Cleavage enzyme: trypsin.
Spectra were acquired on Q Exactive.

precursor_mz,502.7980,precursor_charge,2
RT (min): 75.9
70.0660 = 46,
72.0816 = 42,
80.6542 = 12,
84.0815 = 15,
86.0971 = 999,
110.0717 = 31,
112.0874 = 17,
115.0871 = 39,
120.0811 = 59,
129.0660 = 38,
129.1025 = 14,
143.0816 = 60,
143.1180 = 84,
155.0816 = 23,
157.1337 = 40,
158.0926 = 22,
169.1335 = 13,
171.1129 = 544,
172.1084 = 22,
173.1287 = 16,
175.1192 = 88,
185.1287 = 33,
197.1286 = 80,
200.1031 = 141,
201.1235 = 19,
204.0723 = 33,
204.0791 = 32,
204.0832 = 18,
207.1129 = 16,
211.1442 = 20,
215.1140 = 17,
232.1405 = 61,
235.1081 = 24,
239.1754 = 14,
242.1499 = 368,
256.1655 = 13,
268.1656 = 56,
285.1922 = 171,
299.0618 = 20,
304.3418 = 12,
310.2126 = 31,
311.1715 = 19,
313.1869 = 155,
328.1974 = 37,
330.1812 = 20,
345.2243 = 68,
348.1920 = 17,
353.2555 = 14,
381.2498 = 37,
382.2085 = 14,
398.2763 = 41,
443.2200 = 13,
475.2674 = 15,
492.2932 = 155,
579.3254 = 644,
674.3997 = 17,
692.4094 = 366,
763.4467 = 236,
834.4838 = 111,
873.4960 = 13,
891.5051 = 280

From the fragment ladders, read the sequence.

Precursor neutral mass is 1003.581 Da (m/z 502.7980, charge state 2+).

y ions read from the C-terminal end; the starting point is water plus a proton (19.018):
y1 175.1192: +156.1014 = R
y2 232.1405: +57.0213 = G
y3 345.2243: +113.0838 = L/I
y4 492.2932: +147.0689 = F
y5 579.3254: +87.0322 = S
y6 692.4094: +113.0840 = L/I
y7 763.4467: +71.0373 = A
y8 834.4838: +71.0371 = A
y9 891.5051: +57.0213 = G
End of the y ladder to MH+: 113.08 = L/I

Stepping through the b ions from the N-terminus, beginning from a proton (1.007):
b2 171.1129: +170.1056 = possibly A + V, or G + L/I
b3 242.1499: +71.0370 = A
b4 313.1869: +71.0370 = A

LGAALSFLGR is the matched peptide, and its calculated mass is 1003.581 Da. The ladders do not distinguish L from I.

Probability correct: 0.99
Identified fragments:
L/I immonium: 86.10
y5: 579.33
b2: 171.11
b3: 242.15
y6: 692.41
y9: 891.51
y7: 763.45
a4: 285.19
b4: 313.19
y4: 492.29
int. GAA: 200.10
y8: 834.48
y1: 175.12
a2: 143.12
y3: 345.22
y2: 232.14
int. AA: 143.08
F immonium: 120.08
int. AL-CO: 157.13
int. AA-CO: 115.09
int. GA: 129.07
y3-NH3: 328.20
int. AL: 185.13
int. SF: 235.11
y1-NH3: 158.09
int. LSF-H2O: 330.18
int. LS: 201.12
R-NH3 immonium: 112.09
y6-H2O: 674.40
int. LSF: 348.19
y2-NH3: 215.11
int. SF-CO: 207.11
int. LS-CO: 173.13
y4-NH3: 475.27
int. AAL: 256.17
y9-H2O: 873.50